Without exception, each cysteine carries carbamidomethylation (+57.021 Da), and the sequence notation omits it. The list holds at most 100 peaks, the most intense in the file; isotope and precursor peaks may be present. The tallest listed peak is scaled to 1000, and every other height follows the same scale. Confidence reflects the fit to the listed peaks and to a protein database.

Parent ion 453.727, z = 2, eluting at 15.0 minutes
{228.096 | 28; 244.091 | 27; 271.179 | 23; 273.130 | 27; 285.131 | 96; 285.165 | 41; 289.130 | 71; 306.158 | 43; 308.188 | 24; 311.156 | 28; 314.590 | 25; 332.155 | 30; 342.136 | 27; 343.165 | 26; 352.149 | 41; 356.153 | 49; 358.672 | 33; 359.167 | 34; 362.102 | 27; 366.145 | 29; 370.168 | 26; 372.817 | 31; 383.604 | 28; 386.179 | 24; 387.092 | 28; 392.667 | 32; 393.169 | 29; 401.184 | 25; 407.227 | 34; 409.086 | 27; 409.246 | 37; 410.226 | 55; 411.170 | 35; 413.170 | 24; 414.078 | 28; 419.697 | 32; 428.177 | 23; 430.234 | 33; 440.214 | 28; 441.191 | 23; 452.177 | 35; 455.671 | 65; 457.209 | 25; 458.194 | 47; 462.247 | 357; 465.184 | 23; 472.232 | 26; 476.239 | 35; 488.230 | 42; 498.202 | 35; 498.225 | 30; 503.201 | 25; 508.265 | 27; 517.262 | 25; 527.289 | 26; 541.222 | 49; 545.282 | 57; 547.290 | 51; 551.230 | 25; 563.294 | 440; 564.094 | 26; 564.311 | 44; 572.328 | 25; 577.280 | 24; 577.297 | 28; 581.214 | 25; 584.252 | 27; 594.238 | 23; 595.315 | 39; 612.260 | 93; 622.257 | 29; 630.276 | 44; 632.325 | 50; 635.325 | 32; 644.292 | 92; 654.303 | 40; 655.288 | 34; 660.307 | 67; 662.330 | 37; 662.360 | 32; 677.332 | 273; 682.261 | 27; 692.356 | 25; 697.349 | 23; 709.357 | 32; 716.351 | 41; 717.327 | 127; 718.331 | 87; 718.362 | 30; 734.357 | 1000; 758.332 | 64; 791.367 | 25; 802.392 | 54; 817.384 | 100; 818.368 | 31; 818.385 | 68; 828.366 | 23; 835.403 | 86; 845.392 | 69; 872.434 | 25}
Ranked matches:
- ATGNTGVMR, probability 0.99
Modifications: none
Calculated mass: 905.4389 Da
Share of listed intensity explained: 47%
Backbone bonds with an ion: 6 of 8
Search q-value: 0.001
Organism: Caulobacter vibrioides
Precursor neutral mass: 905.439 Da
Specificity: one end was not made by the enzyme
Residues whose order the peaks leave open: G6-V7, M8-R9
Labelled peaks: 289.130 is y2-17, 306.158 is y2, 359.167 is y7-17^2+, 428.177 is b5-17, 462.247 is y4, 545.282 is y5-18, 563.294 is y5, 660.307 is y6-17, 677.332 is y6, 716.351 is y7-18, 717.327 is y7-17, 718.331 is y7-17 iso1, 734.357 is y7, 835.403 is y8

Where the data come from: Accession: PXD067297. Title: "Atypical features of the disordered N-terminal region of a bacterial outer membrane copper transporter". The sample was taken from Caulobacter vibrioides NA1000. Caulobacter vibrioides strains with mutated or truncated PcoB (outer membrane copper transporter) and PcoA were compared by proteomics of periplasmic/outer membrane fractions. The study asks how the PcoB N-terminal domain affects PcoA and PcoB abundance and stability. The protease here was trypsin. What were the spectra measured on? timsTOF Pro.